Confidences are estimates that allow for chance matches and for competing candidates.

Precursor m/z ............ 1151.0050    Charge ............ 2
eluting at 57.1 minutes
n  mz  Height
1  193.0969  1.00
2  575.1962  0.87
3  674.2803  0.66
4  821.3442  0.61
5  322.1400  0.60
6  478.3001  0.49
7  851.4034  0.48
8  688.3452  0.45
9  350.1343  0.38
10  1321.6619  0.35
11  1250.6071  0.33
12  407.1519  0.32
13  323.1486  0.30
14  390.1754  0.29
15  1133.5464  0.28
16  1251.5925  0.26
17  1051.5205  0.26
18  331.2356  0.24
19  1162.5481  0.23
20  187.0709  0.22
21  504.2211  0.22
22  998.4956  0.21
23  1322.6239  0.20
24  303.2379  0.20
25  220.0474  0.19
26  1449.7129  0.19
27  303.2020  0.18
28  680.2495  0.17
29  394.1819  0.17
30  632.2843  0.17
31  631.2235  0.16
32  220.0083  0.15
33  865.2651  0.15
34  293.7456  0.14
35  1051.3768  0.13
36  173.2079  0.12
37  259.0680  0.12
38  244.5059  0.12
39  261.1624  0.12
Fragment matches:
187.07 internal-EG
193.10 a(1)
322.14 a(2)
323.15 internal-ANH
350.13 b(2)
390.18 y(3)
394.18 internal-ANHA
407.15 b(3)
504.22 y(4)
680.25 b(6)
688.35 y(6)
851.40 y(7)
1051.38 b(11)
1051.52 y(9)
1162.55 y(10)-NH3
1250.61 y(11)
1321.66 y(12)
1449.71 y(14)
Best hit: [+57.0215]-YEGSGEDGGAAAQSLYIANHAY
Estimated confidence: fair

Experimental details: The biological material was derived from Homo sapiens. Experimental condition: material: medulla oblongata; clinical group: normal. Proteins were subjected to digestion with trypsin. The instrument in this experiment was Q Exactive HF; ions were fragmented by HCD.